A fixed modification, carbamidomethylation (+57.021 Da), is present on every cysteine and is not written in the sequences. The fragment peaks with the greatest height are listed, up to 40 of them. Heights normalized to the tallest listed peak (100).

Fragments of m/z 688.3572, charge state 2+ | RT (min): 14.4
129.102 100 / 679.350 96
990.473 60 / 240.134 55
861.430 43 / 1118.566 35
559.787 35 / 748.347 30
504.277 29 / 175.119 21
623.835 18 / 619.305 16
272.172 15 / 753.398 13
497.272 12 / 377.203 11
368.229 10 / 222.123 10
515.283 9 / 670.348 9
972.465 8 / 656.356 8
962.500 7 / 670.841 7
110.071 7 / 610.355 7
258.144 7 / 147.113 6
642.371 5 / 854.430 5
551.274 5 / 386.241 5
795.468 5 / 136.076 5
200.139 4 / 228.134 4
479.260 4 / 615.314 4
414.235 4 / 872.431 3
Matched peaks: 175.119 [y1] | 240.134 [b2-H2O] | 258.144 [b2] | 368.229 [b3-H2O] | 386.241 [b3] | 497.272 [b4-H2O] | 504.277 [y4] | 515.283 [b4] | 551.274 [y9-NH3^2] | 559.787 [y9^2] | 610.355 [b5-H2O] | 619.305 [y5] | 623.835 [y10^2] | 679.350 [parent-H2O^2] | 748.347 [y6] | 854.430 [b7-H2O] | 861.430 [y7] | 872.431 [b7] | 972.465 [y8-H2O] | 990.473 [y8] | 1118.566 [y9]
Match: EKKELEDSLER
Confidence: very strong, 99%
Modifications: none | Calculated mass: 1374.6991 Da | Error: +0.6 ppm | Matched intensity: 69% | From protein: Huntingtin-interacting protein 1 (HIP1, O00291) | Measured neutral mass: 1374.700 Da

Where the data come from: Sample source (organism): Homo sapiens. Recorded for this sample: material: ejaculated spermatozoa. Proteolysis: trypsin. Fragmentation was carried out by HCD.